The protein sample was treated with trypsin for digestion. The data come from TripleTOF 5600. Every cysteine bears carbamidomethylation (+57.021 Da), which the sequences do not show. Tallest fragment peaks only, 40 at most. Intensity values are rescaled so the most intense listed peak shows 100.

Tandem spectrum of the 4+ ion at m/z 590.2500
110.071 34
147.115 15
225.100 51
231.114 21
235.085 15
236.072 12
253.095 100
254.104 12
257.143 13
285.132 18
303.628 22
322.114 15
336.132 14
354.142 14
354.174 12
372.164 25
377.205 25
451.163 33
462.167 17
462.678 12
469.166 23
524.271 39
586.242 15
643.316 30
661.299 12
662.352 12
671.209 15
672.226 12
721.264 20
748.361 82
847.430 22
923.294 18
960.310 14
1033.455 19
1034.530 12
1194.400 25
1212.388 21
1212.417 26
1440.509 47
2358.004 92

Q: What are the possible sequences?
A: DHSEHDSDSSDIDAVSHFTEK
Assignment confidence: 0.99

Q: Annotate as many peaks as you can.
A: 110.071 = immonium H; 147.115 = y1; 225.100 = a2; 235.085 = b4++; 253.095 = b2; 322.114 = b3-H2O; 336.132 = internal-HSE-H2O; 354.142 = internal-HSE; 377.205 = y3; 451.163 = b4-H2O; 462.167 = b8++; 469.166 = b4; 524.271 = y4; 643.316 = y5-H2O; 721.264 = b6; 748.361 = y6; 847.430 = y7; 1194.400 = b11-H2O; 1212.417 = b11; 1440.509 = b13

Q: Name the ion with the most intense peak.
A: At m/z 253.095 the ion is b2, which denotes the first 2 residues (DH), charge 1+.

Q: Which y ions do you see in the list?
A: y1, y3, y4, y6 and y7.

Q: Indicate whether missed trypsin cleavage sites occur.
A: Missed sites: 0.

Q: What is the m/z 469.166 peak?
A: The peak at m/z 469.166 belongs to b4, i.e. the first 4 residues (DHSE), charge 1+.